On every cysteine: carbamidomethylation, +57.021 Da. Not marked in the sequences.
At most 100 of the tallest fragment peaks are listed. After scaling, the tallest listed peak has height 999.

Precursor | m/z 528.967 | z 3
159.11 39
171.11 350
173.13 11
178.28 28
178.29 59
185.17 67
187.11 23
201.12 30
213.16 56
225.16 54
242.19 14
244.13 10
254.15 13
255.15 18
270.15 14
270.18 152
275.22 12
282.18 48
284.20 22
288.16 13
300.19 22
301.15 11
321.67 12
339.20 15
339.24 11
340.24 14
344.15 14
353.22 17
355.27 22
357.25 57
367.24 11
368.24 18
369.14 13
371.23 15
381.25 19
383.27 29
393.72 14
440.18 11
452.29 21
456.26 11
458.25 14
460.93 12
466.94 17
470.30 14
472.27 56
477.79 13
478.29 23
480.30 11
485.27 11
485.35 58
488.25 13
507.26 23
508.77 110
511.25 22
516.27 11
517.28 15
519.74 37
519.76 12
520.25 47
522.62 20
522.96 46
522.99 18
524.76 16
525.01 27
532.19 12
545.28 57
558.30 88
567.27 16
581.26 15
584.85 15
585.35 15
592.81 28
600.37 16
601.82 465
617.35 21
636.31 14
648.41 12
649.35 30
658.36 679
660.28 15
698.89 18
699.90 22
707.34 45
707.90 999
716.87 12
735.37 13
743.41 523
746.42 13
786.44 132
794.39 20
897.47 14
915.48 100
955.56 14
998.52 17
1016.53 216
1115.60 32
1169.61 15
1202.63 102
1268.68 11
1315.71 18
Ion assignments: 159.11 -> int(SV-CO), 171.11 -> b(2), 173.13 -> int(LS-CO), 185.17 -> int(VL-CO), 187.11 -> int(SV), 201.12 -> int(LS), 213.16 -> int(VL), 242.19 -> a(3), 244.13 -> int(DK), 270.15 -> int(SVT-H2O), 270.18 -> b(3), 282.18 -> int(VLS-H2O), 284.20 -> int(AVL), 288.16 -> int(SVT), 300.19 -> int(VLS), 339.24 -> y(3)-H2O, 355.27 -> a(4), 357.25 -> y(3), 371.23 -> int(AVLS), 383.27 -> b(4), 393.72 -> y(7)^2+, 452.29 -> b(5)-H2O, 458.25 -> y(8)^2+, 470.30 -> b(5), 472.27 -> y(13)^3+, 485.35 -> y(4), 508.77 -> y(9)^2+, 558.30 -> y(10)^2+, 592.81 -> y(11)-H2O^2+, 600.37 -> y(5), 601.82 -> y(11)^2+, 649.35 -> y(12)-H2O^2+, 658.36 -> y(12)^2+, 698.89 -> y(13)-H2O^2+, 707.90 -> y(13)^2+, 743.41 -> y(14)^2+, 786.44 -> y(7), 897.47 -> y(8)-H2O, 915.48 -> y(8), 998.52 -> y(9)-H2O, 1016.53 -> y(9), 1115.60 -> y(10), 1202.63 -> y(11), 1315.71 -> y(12)
Best candidate: VAVLSVTEGEDKPLK, probability 0.99
Formula: C70H121N17O24
Calculated mass: 1583.8770 Da
Intensity explained: 81%
Backbone bonds with an ion: 11 of 14
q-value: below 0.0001
Protein: Hydrogenase maturation factor HypB (hypB, P0AAN3)
Protein positions: 210-224
Protein's organism: Escherichia coli
Residues the ladder does not order: G9-E10, P13-K15

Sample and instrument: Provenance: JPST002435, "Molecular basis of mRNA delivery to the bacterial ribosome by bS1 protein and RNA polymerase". The biological source of the sample is Escherichia coli. The sample: fraction: peptide SEC fraction 10. The proteins were cleaved with trypsin. Mass spectrometer Orbitrap Fusion Lumos, fragmentation HCD.